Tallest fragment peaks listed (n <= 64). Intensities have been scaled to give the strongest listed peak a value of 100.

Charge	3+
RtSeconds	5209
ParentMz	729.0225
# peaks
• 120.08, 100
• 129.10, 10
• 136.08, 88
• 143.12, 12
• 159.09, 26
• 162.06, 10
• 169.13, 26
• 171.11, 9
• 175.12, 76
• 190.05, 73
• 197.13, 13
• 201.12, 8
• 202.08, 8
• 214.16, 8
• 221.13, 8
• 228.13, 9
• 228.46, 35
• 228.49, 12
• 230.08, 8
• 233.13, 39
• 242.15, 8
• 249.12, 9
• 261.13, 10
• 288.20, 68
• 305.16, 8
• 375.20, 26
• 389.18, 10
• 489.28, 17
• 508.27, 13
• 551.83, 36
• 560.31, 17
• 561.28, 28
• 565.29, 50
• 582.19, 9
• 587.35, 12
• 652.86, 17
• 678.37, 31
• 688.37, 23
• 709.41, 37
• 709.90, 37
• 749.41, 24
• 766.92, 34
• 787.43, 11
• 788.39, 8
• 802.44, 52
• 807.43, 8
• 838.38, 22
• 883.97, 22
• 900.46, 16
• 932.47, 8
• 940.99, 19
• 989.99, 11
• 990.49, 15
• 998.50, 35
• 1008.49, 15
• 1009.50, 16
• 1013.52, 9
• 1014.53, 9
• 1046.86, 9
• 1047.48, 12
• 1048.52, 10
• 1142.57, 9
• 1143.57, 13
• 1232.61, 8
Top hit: (+42.01)-M(+15.99)DNYADLSDTELTTLLRR
Conf.: very high
Theoretical neutral mass: 2184.0369 Da
Precursor mass error: +4.0 ppm
Explained intensity: 40%
Backbone bonds with an ion: 9 of 17
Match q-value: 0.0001
Protein: Emerin (EMD, P50402)
Protein positions: 1-18
Taxon: Homo sapiens
Precursor neutral mass: 2184.046 Da
Assigned peaks:
mz,ion
136.08,imm Y
162.06,a1
175.12,y1
190.05,b1
551.83,y9^2+
582.19,b4
652.86,y11^2+
709.41,y12^2+
709.90,y12^2+ M+1
766.92,y13^2+
802.44,y14^2+
883.97,y15^2+
932.47,y16-NH3^2+
940.99,y16^2+
989.99,y17-NH3^2+
990.49,y17-NH3^2+ M+1
998.50,y17^2+

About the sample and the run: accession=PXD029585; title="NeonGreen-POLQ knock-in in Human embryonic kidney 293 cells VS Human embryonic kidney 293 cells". Sampled organism(s): Homo sapiens. Recorded for this sample: strain: HEK-293T; material: nuclear extract; extract: mNeonGreen-Trap immunoprecipitation. Proteins were subjected to digestion with trypsin. Instrument: Orbitrap Exploris 480 (fragmentation by HCD).